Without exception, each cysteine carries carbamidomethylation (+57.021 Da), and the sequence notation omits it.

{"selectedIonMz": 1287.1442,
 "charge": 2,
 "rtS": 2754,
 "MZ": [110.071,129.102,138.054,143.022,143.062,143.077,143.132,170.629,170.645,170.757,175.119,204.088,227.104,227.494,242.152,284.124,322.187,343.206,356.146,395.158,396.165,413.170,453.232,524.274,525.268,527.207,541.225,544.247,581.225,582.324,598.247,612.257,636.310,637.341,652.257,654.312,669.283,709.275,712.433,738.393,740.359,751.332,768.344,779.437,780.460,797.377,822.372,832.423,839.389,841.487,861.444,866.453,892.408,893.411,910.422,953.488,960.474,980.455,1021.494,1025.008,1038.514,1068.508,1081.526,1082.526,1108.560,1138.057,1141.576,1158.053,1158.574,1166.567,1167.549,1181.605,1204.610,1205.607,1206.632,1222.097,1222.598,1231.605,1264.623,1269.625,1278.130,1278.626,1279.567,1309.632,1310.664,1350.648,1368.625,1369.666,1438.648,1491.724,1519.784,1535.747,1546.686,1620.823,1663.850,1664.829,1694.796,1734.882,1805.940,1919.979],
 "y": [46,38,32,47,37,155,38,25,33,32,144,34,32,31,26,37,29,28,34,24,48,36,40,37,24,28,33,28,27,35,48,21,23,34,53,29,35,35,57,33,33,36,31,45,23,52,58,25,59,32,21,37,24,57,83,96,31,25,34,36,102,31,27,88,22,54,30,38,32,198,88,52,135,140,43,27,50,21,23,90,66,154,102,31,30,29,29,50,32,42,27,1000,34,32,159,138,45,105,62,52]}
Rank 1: LQGPEENAAKPEQVESQTLAMFR (secure, 99%)
Molecular formula: C110H177N31O38S
Monoisotopic mass: 2572.2592 Da
Backbone bonds with an ion: 19 of 22
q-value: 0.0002
Protein match: Perilipin (PLIN3, Q3SX32)
Precursor neutral mass: 2572.274 Da
Identified fragments:
175.119: y(1)
227.104: internal PE
242.152: b(2)
284.124: internal GPE
322.187: y(2)
356.146: internal PEE
413.170: internal GPEE
453.232: y(3)
524.274: y(4)
525.268: b(5)
541.225: internal PEENA
636.310: b(6)-H2O
637.341: y(5)
654.312: b(6)
738.393: y(6)
740.359: a(7)
751.332: b(7)-NH3
768.344: b(7)
822.372: b(8)-NH3
832.423: y(14)^2+
839.389: b(8)
866.453: y(7)
892.408: b(9)-H2O
893.411: b(9)-NH3
910.422: b(9)
953.488: y(8)
960.474: y(17)^2+
1021.494: b(10)-NH3
1025.008: y(18)^2+
1038.514: b(10)
1082.526: y(9)
1138.057: y(20)^2+
1158.053: y(21)-NH3^2+
1166.567: y(21)^2+
1181.605: y(10)
1222.097: y(22)-NH3^2+
1222.598: y(22)-NH3^2+ iso1
1264.623: b(12)
1278.130: precursor-H2O^2+
1278.626: precursor-NH3^2+
1309.632: y(11)
1491.724: b(14)
1535.747: y(13)
1663.850: y(14)
1734.882: y(15)
1805.940: y(16)
1919.979: y(17)

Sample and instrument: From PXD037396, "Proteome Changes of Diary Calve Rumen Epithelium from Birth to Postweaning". Derived from Bos taurus. Experimental condition: strain: Holstein; material: rumen epithelium. enzyme=trypsin. MS/MS on Q Exactive HF, fragmentation by HCD.